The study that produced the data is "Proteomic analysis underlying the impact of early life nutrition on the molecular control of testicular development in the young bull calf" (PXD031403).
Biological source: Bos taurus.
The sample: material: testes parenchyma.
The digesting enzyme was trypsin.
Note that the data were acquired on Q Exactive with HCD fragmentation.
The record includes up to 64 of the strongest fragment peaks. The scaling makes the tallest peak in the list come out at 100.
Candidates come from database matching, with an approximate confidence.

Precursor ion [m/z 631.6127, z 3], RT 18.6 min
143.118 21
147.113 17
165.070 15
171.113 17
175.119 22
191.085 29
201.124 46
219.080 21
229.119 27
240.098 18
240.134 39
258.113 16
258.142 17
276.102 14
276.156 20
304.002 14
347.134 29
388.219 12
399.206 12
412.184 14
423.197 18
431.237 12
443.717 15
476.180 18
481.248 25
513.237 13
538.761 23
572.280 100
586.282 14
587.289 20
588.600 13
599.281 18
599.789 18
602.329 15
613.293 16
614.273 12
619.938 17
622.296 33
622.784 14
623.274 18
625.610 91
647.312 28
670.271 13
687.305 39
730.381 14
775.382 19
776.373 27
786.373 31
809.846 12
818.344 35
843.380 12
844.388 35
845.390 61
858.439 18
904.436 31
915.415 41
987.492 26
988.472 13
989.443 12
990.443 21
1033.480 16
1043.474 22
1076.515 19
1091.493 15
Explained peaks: y1 +K at 147.11 | y2 +E at 276.16 | y6²⁺ at 388.22 | y8²⁺ +GE at 481.25 | y9 +D at 1076.52 | y9²⁺ at 538.76 | y14²⁺ at 818.34 | y15³⁺ +K at 588.60 | b2 +EK at 258.14 | y14-NH3²⁺ at 809.85 | b2-H2O at 240.13 | b4-H2O at 412.18 | b6-H2O at 670.27 | parent-H2O³⁺ at 625.61
Best candidate: EKGDEEEDGEEKLEEK
Probability correct: 0.90
Molecular formula: C76H121N19O37
Calculated monoisotopic mass: 1891.8171 Da
Error: -0.4 ppm
Intensity explained: 23%
Backbone bonds with an ion: 7 of 15
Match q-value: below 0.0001
Source protein: Calnexin (CANX, A7Z066)
Protein's organism: Bos taurus
Measured neutral mass: 1891.816 Da
Stretches of unproven order: G3-E7, G9-E10, E11-E14